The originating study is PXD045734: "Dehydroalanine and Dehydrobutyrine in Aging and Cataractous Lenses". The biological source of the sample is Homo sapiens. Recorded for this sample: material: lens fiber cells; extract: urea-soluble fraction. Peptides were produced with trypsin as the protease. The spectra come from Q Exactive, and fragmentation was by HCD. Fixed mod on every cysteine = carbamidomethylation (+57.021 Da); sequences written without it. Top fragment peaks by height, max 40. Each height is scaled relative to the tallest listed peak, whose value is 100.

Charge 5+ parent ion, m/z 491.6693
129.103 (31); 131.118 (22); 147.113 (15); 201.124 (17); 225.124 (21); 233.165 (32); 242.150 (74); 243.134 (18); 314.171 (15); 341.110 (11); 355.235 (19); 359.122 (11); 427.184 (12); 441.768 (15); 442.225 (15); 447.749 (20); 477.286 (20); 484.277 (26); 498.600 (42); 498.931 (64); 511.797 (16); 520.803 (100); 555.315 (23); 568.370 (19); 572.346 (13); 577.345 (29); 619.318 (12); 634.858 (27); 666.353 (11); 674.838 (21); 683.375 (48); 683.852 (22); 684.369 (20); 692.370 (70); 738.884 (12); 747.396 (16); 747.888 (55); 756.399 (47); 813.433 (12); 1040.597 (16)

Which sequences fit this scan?
LQLEAQFLQDDISAAKDRHKK
Reliability: very high

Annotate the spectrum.
520.803 [y9^2+]; 242.150 [b2]; 692.370 [y12^2+]; 747.888 [y13-17^2+]; 683.375 [b6]; 756.399 [y13^2+]; 129.103 [y1-18]; 577.345 [y10^2+]; 634.858 [y11^2+]; 484.277 [b4]; 555.315 [b5]; 683.852 [y12-17^2+]; 225.124 [b2-17]; 477.286 [y8^2+]; 568.370 [y4]; 355.235 [b3]; 243.134 [int LE]; 201.124 [int IS]; 1040.597 [y9]; 511.797 [y9-18^2+]; 747.396 [y13-18^2+]; 441.768 [y7^2+]; 314.171 [int LEA]; 147.113 [y1]; 359.122 [int QDD]; 666.353 [b6-17]

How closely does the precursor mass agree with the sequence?
Calculated m/z: 491.6678; error: +3.0 ppm.

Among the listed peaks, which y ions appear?
y1, y4, y7, y8, y9, y10, y11, y12 and y13.